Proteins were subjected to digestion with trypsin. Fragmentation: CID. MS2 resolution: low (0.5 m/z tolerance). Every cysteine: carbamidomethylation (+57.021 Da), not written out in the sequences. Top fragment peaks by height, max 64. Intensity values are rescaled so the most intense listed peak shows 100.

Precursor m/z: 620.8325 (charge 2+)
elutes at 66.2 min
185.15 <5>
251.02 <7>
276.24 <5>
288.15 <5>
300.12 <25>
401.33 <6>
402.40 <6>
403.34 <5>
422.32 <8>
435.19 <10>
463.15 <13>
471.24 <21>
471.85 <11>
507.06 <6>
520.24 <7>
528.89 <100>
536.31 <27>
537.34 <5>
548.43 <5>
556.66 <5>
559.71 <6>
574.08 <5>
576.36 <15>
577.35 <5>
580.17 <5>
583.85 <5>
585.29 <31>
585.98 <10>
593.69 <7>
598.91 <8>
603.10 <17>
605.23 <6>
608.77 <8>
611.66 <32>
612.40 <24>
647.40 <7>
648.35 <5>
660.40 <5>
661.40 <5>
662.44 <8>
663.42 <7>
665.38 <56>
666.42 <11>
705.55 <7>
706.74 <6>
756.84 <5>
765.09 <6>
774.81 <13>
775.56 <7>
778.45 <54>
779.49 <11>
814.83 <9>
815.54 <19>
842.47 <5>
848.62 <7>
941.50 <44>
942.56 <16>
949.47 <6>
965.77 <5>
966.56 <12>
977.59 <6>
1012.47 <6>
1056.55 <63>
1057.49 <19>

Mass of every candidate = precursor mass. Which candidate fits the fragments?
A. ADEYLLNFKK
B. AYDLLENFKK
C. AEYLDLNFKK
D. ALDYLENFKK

Candidate D, ALDYLENFKK. Matching b and y ions: 6 for A, 9 for B, 5 for C and 15 for D.

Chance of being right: 99%
What each peak is: 422.32 is y3 | 536.31 is y4 | 665.38 is y5 | 778.45 is y6 | 941.50 is y7 | 471.24 is y7(2+) | 1056.55 is y8 | 528.89 is y8(2+) | 585.29 is y9(2+) | 185.15 is b2 | 300.12 is b3 | 463.15 is b4 | 576.36 is b5 | 966.56 is b8 | 647.40 is y5-H2O | 949.47 is b8-NH3 | 435.19 is a4 | 611.66 is precursor-H2O(2+) | 537.34 is y4 isotope | 577.35 is b5 isotope | 666.42 is y5 isotope | 779.49 is y6 isotope | 942.56 is y7 isotope | 1057.49 is y8 isotope